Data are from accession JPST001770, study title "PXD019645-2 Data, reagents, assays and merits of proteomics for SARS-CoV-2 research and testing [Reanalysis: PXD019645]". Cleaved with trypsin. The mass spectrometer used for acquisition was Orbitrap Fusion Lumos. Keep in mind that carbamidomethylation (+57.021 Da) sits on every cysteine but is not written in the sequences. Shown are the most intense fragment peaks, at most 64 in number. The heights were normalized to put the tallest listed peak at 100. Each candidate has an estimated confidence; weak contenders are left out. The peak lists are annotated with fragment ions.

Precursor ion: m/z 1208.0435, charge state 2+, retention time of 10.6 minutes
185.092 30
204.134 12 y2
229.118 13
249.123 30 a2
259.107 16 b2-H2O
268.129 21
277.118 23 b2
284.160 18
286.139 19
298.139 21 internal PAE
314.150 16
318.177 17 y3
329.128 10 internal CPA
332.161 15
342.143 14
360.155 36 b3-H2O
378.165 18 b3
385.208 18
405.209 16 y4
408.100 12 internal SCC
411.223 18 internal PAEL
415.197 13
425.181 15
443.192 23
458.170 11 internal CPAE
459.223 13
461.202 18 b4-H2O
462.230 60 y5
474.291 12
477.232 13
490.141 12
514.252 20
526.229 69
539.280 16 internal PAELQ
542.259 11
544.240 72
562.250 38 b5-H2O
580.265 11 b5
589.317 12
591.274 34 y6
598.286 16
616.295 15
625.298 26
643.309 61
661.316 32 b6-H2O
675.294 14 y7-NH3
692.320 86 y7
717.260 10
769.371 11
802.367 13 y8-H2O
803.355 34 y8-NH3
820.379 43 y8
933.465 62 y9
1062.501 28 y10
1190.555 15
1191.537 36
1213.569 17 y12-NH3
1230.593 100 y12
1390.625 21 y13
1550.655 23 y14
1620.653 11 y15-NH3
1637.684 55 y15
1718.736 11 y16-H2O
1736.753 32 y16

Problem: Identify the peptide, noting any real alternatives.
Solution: EFTTTVVSCCPAELQTEGSNGK 0.99

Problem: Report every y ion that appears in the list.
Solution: y2, y3, y4, y5, y6, y7, y8, y9, y10, y12, y13, y14, y15 and y16.

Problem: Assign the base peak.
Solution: Ion y12 is the peak at m/z 1230.593: the last 12 residues (PAELQTEGSNGK), charge 1+.

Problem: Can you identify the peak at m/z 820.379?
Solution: At m/z 820.379: y8, corresponding to the last 8 residues (QTEGSNGK), charge 1+.